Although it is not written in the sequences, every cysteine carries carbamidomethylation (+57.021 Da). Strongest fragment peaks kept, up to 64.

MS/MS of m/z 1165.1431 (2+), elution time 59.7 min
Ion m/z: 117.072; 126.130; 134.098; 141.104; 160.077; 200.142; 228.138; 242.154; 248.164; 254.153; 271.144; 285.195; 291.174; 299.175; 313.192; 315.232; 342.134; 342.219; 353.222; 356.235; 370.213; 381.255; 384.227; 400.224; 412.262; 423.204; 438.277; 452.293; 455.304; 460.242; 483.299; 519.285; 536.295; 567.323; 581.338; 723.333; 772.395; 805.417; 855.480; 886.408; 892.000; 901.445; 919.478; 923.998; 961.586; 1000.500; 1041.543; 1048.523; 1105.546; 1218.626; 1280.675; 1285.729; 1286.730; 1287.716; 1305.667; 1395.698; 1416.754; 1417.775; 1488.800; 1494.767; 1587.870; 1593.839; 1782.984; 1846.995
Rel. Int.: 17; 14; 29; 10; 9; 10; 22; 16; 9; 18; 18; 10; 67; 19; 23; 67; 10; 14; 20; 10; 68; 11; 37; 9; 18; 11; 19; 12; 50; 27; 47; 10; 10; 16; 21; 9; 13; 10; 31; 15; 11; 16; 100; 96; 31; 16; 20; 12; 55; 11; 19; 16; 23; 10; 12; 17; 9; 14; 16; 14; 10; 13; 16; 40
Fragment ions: 248.164 y2 +TK, 581.338 y5 +YAV, 961.586 y9, 1280.675 y12 +GM[Oxidation]D, 1395.698 y13 +D, 1494.767 y14 +V, 1593.839 y15 +V, 1846.995 y18 +PGV, 923.998 y18++, 242.154 b3 +AVA, 313.192 b4 +A, 370.213 b5 +G, 483.299 b6 +I, 1782.984 y18-CH4SO, 892.000 y18-CH4SO++, 285.195 a4, 342.219 a5, 455.304 a6, 254.153 internal-PGV, 299.175 internal-VAAG, 353.222 internal-PGVV, 381.255 internal-PLAV, 452.293 internal-PGVVV, 567.323 internal-PGVVVD
Call: AVAAGIPGVVVDGM[Oxidation]DPLAVYAVTK (good, 90%)
Chemical formula: C105H173N25O32S; Calculated monoisotopic mass: 2328.2399 Da; Mass error: +13.6 ppm; From protein: Pyruvate dehydrogenase E1 component subunit alpha (pdhA, A0AAW9K911); Location: 225-248; Protein's organism: Carnobacterium maltaromaticum; Order not shown by the fragments: A1-A3, P7-V9, G13-D15, P16-V19, Y20-V22, T23-K24

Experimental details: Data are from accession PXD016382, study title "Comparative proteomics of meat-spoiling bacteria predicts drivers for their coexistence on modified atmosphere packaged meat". Conditions of this sample: material: bacterial cells; medium: meat simulation medium; time: exponential growth phase. enzyme=trypsin. The mass spectrometer used was Q Exactive HF-X, with HCD as the fragmentation method.